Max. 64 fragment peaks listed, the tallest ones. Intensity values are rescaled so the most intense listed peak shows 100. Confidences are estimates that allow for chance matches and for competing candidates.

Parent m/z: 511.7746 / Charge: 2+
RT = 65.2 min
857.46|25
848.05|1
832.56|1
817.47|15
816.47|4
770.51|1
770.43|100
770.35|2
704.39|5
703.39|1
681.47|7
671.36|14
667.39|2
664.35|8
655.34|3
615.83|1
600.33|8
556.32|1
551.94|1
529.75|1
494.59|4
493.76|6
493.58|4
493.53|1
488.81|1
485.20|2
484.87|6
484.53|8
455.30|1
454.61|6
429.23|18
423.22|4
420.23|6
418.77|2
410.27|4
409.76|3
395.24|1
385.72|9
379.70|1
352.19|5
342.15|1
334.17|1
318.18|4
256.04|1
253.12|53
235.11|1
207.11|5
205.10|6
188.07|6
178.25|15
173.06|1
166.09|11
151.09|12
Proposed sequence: RVASWAVSF - 99%
Modified residues: none
Molecular formula: C48H71N13O12
Matched intensity: 62%
Bond coverage: 4 of 8
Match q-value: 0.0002
Protein match: Regulator of G-protein signaling 12 (RGS12, O14924)
Position in protein: 708-716
Species: Homo sapiens
Fragment ions: 166.09 y1, 235.11 y2-H2O, 253.12 y2, 334.17 y3-H2O, 352.19 y3, 385.72 b7 2+, 420.23 b8-H2O 2+, 423.22 y4, 429.23 b8 2+, 600.33 b5, 671.36 b6, 770.43 b7, 857.46 b8

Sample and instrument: Species sampled: Homo sapiens. Sample details: material: CD34-enriched hematopoietic progenitor cells from mobilized blood; clinical group: benign (no hematological malignancy); extract: HLA class I peptides (W6/32 immunoaffinity); method: nano-LC-MS/MS, Orbitrap Fusion Lumos, CID, positive. Protease: none. Acquired with CID fragmentation.